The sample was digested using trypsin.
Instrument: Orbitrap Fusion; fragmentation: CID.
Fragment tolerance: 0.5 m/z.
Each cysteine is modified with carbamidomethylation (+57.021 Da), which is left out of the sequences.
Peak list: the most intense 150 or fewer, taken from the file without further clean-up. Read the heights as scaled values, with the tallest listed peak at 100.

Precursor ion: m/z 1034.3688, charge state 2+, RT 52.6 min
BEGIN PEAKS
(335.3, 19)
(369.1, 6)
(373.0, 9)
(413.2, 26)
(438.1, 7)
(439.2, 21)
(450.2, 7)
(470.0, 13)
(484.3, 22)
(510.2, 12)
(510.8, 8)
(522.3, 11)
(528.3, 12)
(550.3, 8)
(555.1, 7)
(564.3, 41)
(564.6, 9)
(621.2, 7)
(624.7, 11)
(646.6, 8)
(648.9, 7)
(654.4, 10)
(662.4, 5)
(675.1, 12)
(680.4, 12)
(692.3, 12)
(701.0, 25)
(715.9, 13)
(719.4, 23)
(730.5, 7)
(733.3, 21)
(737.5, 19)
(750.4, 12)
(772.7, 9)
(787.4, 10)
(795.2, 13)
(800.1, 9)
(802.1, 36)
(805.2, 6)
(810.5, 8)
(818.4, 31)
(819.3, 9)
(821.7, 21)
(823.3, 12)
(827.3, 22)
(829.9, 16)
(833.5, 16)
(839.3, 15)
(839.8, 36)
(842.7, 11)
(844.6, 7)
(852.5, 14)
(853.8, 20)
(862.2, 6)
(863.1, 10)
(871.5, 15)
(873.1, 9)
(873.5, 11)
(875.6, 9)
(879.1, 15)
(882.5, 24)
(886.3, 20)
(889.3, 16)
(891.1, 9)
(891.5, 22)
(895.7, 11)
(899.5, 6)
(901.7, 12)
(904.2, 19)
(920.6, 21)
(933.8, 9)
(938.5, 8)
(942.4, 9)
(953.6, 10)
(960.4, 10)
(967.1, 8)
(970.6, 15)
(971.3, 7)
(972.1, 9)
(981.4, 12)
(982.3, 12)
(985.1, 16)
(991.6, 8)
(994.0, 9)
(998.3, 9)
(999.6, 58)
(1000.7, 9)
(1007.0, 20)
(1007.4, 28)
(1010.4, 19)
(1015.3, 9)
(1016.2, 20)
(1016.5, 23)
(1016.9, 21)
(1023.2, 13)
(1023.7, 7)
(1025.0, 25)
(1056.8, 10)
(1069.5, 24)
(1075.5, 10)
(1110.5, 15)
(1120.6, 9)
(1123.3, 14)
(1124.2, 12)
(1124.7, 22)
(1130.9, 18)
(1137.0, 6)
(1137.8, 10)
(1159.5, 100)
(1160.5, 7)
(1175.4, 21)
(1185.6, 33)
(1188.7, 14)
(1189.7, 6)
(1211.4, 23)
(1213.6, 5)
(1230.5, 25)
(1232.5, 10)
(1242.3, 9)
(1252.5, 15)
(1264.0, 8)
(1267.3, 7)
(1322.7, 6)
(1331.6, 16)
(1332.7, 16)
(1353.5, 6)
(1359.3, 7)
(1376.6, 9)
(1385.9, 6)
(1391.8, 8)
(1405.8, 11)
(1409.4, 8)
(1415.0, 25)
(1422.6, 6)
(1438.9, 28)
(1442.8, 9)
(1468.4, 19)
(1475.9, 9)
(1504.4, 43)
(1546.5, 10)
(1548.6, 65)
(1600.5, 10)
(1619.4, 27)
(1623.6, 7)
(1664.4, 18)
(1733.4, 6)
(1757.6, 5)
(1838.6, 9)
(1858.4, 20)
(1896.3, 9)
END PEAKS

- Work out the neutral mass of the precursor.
  2066.723 Da, where the mass equals 2 times (m/z − 1.00728).

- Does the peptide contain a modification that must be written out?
  No modification to report.

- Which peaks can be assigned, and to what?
  y8	1159.5
y12	1548.6
y7	999.6
b13	1504.4
y4	564.3
y6	839.8
y9	1230.5
b10	1069.5
b7-H2O	719.4
b11-H2O	1211.4
y2	335.3
y10	1331.6
y10 isotope	1332.7
y5	692.3
y7 isotope	1000.7
b12	1376.6
y3	450.2
y8 isotope	1160.5
y9-NH3	1213.6

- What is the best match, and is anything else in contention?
  EMTSAGCTACCFQNDCR, probability 99%

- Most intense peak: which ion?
  The ion y8 accounts for m/z 1159.5: the last 8 residues (CCFQNDCR), charge 1+.

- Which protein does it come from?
  Uncharacterized protein (AB1Y20_006305, A0AB34J4A6), residues 30 to 46.

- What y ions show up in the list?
  y2, y3, y4, y5, y6, y7, y8, y9, y10 and y12.

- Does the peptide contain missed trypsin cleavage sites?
  It has none.